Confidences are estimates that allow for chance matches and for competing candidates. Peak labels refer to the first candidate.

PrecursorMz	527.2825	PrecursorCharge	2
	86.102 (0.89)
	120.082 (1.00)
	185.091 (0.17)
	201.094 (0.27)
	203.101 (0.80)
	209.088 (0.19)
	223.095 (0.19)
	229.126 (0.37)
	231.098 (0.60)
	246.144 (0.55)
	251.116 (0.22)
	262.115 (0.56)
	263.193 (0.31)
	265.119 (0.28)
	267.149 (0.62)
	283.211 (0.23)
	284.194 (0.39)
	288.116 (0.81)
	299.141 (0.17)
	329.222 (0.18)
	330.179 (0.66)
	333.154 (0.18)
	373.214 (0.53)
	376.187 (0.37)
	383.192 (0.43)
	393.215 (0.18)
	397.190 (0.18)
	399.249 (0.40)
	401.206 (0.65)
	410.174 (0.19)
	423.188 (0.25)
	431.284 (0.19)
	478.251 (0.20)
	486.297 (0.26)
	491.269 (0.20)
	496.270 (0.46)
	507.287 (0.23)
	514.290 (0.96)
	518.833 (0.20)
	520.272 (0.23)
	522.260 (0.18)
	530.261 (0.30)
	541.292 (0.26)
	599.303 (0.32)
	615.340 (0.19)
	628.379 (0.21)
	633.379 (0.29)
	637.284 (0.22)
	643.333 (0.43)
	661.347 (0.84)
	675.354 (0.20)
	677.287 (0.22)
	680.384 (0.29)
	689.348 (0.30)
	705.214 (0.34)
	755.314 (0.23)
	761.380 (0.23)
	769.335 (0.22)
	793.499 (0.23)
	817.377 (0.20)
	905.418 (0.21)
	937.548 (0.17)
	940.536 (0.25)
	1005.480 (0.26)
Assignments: immonium F at 120.082, b5 at 514.290, b6 at 661.347, b3 at 288.116, a2 at 203.101, b4 at 401.206, b2 at 231.098, y2 at 246.144, a4 at 373.214, b5-H2O at 496.270, b6-H2O at 643.333, b4-H2O at 383.192, int. GIL at 284.194, y2-NH3 at 229.126, y3-NH3 at 376.187, a5 at 486.297, b8-NH3 at 905.418, y3 at 393.215
Top hit: TEGILFFNL
Assignment confidence: 99%
Competing matches: n/a
Modified residues: none | Calculated monoisotopic mass: 1052.5542 Da | Precursor mass error: -3.6 ppm | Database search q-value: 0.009 | Source protein: Exosome complex component RRP45 (EXOSC9, Q06265) | Residues: 72-80 | Protein's organism: Homo sapiens | Observed mass: 1052.550 Da

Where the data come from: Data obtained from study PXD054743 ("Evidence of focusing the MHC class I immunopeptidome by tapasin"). The material is from Homo sapiens. The study asks whether the peptide-editing chaperone tapasin focuses the MHC class I peptide repertoire toward high-affinity ligands. MHC class I peptides were eluted from 721.220 cells engineered to express tapasin and one of three closely related allomorphs: HLA-B*44:02 (tapasin dependent), HLA-B*44:05 (tapasin independent) or HLA-B*44:05 W147A (tapasin dependent). The peptides of each line were fractionated into pools and analysed by mass spectrometry. Sample details: strain: LCL 721.220; material: B-lymphoblast cell line; genotype: HLA-B*44:05 W147A mutant with tapasin; extract: MHC class I immunoaffinity purified peptides, acid eluted; fraction: 3. Digestion: none; peptides measured without protease treatment. For these measurements the instrument was TripleTOF 5600.